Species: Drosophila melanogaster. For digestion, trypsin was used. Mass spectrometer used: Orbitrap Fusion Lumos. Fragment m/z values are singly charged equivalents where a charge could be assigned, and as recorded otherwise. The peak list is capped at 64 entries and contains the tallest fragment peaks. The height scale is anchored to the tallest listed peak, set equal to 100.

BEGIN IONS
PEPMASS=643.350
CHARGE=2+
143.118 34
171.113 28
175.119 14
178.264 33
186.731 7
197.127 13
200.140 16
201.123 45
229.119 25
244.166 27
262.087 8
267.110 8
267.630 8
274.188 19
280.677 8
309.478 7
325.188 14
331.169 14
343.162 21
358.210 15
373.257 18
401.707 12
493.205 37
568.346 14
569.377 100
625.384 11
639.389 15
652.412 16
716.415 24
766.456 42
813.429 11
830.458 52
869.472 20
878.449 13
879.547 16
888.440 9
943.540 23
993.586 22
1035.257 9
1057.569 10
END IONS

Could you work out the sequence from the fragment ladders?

The precursor m/z of 643.350 at charge 2+ translates to a neutral mass of 1284.685 Da.

y ladder as read from the C-terminus, with water plus a proton (19.018) as the base:
y1 175.119: +156.101 = R
y2 274.188: +99.069 = V
y3 373.257: +99.069 = V
y5 569.377: +196.120 = a gap that fits P + V (order open)
y6 716.415: +147.038 = M(+15.99)
y7 830.458: +114.043 = N
y8 943.540: +113.082 = L/I
Interval from the last y ion to the full peptide (MH+): 342.15 = unidentified residues

b fragments, read from the N-terminus, starting with one proton (1.007):
b2 229.119: +228.112 = a gap that fits D + L/I, or E + V, or M + P (order open)
b3 343.162: +114.043 = N

What the steps support is (228.112 Da)NLNM[+15.9949](196.120 Da)VVR; they leave the rest open. Any L could be I.

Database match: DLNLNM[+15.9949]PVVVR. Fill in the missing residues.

DL weighs 228.111, for the gap of 228.112.
PV weighs 196.121, for the gap of 196.120.
Whole peptide: calculated 1284.686 Da, measured 1284.685.

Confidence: 0.99
Assigned peaks:
175.119: y1
197.127: internal PV
201.123: a2
229.119: b2
262.087: internal NM[+15.9949]
274.188: y2
343.162: b3
373.257: y3
569.377: y5
652.412: y6-CH4SO
716.415: y6
766.456: y7-CH4SO
813.429: y7-NH3
830.458: y7
879.547: y8-CH4SO
943.540: y8
993.586: y9-CH4SO